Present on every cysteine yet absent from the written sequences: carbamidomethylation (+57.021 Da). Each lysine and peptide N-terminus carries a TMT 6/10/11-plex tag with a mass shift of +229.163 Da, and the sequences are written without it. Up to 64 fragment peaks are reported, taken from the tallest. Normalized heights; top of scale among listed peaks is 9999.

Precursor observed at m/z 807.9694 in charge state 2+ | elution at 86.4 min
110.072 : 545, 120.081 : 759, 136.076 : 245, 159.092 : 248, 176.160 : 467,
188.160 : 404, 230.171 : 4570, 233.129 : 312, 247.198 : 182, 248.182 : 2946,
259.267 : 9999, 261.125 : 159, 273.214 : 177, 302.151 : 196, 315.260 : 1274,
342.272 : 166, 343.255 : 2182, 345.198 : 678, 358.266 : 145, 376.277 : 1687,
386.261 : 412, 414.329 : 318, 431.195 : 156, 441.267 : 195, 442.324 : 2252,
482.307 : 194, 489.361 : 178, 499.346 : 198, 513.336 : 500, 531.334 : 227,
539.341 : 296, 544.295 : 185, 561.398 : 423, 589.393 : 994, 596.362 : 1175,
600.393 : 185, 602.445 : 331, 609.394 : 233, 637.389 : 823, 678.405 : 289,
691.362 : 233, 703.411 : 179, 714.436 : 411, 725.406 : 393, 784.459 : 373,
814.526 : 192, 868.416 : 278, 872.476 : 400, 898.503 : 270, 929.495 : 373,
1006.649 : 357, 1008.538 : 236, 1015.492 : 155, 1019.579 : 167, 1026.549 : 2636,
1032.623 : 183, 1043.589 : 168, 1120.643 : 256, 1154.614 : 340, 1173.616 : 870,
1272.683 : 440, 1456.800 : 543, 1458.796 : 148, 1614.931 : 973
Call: IVFPGFEGYK (confidence 0.99)
Formula: C74[13C]8H121N13[15N]2O18
Share of listed intensity explained: 49%
Species: Bacillus subtilis
Stretches of unproven order: none
Labelled peaks: 376.277: y1 +K, 539.341: y2 +Y, 596.362: y3 +G, 725.406: y4 +E, 872.476: y5 +F, 929.495: y6 +G, 1026.549: y7 +P, 1173.616: y8 +F, 1272.683: y9 +V, 343.255: b1 +I, 442.324: b2 +V, 589.393: b3 +F, 1019.579: b7, 358.266: y1-H2O, 1008.538: y7-H2O, 315.260: a1, 414.329: a2, 561.398: a3, 1614.931: prec, 302.151: int. FPG, 431.195: int. PGFE, 120.081: F immonium, 136.076: Y immonium, 230.171: tag ion

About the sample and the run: Sampled organism(s): Bacillus subtilis PY79. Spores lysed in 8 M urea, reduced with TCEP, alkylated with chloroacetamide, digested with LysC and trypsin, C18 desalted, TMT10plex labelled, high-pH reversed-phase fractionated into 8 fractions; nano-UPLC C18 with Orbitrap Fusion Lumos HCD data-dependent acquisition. Recorded for this sample: strain: PY79; material: mature spores; extract: high pH reversed-phase peptide fraction; fraction: 7. Digestion was done with trypsin.